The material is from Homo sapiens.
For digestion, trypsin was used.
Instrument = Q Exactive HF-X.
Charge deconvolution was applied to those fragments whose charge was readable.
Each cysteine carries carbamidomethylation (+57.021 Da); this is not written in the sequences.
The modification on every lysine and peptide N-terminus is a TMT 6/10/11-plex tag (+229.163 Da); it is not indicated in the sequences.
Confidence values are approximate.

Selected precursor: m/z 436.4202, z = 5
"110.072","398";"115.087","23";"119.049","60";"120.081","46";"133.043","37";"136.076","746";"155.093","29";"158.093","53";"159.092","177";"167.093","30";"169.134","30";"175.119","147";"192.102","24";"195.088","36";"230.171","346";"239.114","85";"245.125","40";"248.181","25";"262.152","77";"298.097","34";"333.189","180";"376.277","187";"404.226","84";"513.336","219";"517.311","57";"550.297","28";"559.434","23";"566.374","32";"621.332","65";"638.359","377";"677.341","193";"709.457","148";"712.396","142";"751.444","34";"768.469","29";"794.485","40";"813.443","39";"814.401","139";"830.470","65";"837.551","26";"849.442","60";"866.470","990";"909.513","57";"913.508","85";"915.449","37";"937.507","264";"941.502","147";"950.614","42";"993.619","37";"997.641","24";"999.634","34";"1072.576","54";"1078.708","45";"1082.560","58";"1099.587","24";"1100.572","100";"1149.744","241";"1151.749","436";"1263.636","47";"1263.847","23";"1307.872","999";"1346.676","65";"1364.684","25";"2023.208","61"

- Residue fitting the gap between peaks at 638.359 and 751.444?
  Peak-to-peak difference 113.085; matches leucine or isoleucine (L/I), residue mass 113.084.

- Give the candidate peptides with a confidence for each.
  RHDIDAYYTHCLAASR
Probability: 0.99
Other candidates: none

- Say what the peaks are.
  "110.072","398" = immonium H;"115.087","23" = ?;"119.049","60" = ?;"120.081","46" = ?;"133.043","37" = immonium C(cam);"136.076","746" = immonium Y;"155.093","29" = ?;"158.093","53" = y1-NH3;"159.092","177" = ?;"167.093","30" = ?;"169.134","30" = ?;"175.119","147" = y1;"192.102","24" = ?;"195.088","36" = ?;"230.171","346" = cleaved tag;"239.114","85" = int. TH;"245.125","40" = y2-NH3;"248.181","25" = ?;"262.152","77" = y2;"298.097","34" = int. HC;"333.189","180" = y3;"376.277","187" = ?;"404.226","84" = y4;"513.336","219" = ?;"517.311","57" = y5;"550.297","28" = ?;"559.434","23" = ?;"566.374","32" = ?;"621.332","65" = b3-NH3;"638.359","377" = b3;"677.341","193" = y6;"709.457","148" = ?;"712.396","142" = ?;"751.444","34" = b4;"768.469","29" = ?;"794.485","40" = ?;"813.443","39" = ?;"814.401","139" = y7;"830.470","65" = ?;"837.551","26" = ?;"849.442","60" = b5-NH3;"866.470","990" = b5;"909.513","57" = a6;"913.508","85" = ?;"915.449","37" = y8;"937.507","264" = b6;"941.502","147" = ?;"950.614","42" = ?;"993.619","37" = ?;"997.641","24" = ?;"999.634","34" = ?;"1072.576","54" = a7;"1078.708","45" = ?;"1082.560","58" = b7-H2O;"1099.587","24" = ?;"1100.572","100" = b7;"1149.744","241" = ?;"1151.749","436" = ?;"1263.636","47" = b8;"1263.847","23" = ?;"1307.872","999" = ?;"1346.676","65" = b9-H2O;"1364.684","25" = b9;"2023.208","61" = ?

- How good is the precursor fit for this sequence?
  Referenced to the computed m/z of 436.4201, the error is +0.3 ppm.

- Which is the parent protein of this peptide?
  Zinc finger protein 462 (ZNF462, Q96JM2), residues 1719 to 1734.

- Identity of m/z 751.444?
  Ion: b4. m/z: 751.444. Corresponds to the first 4 residues (RHDI), charge 1+.

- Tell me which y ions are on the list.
  y1, y2, y3, y4, y5, y6, y7 and y8.